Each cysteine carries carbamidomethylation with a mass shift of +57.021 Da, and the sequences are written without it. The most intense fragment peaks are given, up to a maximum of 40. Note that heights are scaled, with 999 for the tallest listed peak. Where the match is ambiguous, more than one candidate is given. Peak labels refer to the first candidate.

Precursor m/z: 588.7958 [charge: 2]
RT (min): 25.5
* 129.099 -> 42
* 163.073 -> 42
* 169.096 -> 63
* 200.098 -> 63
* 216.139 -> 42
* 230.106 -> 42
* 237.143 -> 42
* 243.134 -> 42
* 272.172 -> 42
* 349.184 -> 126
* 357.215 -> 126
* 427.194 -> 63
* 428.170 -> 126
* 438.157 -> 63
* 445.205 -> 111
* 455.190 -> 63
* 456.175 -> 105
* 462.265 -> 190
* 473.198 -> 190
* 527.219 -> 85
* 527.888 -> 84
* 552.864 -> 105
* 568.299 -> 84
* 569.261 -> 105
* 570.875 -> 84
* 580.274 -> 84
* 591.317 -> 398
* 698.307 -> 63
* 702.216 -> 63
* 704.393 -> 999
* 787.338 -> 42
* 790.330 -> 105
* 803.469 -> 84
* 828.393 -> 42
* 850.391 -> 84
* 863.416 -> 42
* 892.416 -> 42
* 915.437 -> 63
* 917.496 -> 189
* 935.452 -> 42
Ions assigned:
349.18	y3
462.27	y4
591.32	y5
704.39	y6
803.47	y7
917.50	y8
473.20	b5
828.39	b8
915.44	b9
455.19	b5-H2O
456.18	b5-NH3
569.26	b6-NH3
698.31	b7-NH3
445.21	a5
580.27	p-NH3++
243.13	int. LE
Sequence: GSDNVLEISSR
Confidence: 0.99
Modified residues: none
Formula: C47H81N15O20
Calculated mass: 1175.5782 Da
Error: -1.0 ppm
Bond coverage: 7 of 10
Species: Actinidia chinensis
Order not shown by the fragments: G1-D3, S10-R11

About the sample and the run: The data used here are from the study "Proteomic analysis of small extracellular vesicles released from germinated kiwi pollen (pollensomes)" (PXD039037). This sample is of Actinidia chinensis origin. Sample conditions: material: extracellular vesicles from pollen; treatment: germinated pollen; medium: germination medium (10% sucrose, boric acid, calcium nitrate). Proteins were proteolysed with trypsin. Measurements were performed with TripleTOF 6600 as the instrument.